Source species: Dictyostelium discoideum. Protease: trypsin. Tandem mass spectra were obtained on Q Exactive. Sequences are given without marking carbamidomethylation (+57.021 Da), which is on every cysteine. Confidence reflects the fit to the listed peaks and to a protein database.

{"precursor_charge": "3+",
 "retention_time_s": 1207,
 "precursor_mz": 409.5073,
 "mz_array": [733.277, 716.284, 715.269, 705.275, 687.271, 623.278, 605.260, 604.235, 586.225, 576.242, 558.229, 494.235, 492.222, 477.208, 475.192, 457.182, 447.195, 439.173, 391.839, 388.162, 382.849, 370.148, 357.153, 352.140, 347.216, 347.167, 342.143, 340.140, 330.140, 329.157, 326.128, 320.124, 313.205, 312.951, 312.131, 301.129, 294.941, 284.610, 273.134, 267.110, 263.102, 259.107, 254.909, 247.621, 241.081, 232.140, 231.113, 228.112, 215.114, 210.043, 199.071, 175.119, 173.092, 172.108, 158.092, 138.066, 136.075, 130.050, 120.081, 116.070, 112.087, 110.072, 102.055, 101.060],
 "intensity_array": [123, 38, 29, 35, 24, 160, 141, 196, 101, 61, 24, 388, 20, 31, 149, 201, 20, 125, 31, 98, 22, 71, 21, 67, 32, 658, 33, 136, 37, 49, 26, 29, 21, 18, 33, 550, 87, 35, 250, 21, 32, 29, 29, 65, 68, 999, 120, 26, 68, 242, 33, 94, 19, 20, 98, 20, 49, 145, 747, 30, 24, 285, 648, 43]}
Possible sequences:
  LGSSCSGSGSDGR	40%
  LGSSCSGSGDSGR	35%
These differ by one swap of neighbours.
Measured neutral mass: 1225.500 Da
Fragment annotation for the first candidate:
232.140,y2+
347.167,y3+
158.092,y1-NH3+
175.119,y1+
215.114,y2-NH3+
329.157,y3-H2O+
330.140,y3-NH3+
705.275,y8-NH3+
112.087,R-NH3 immonium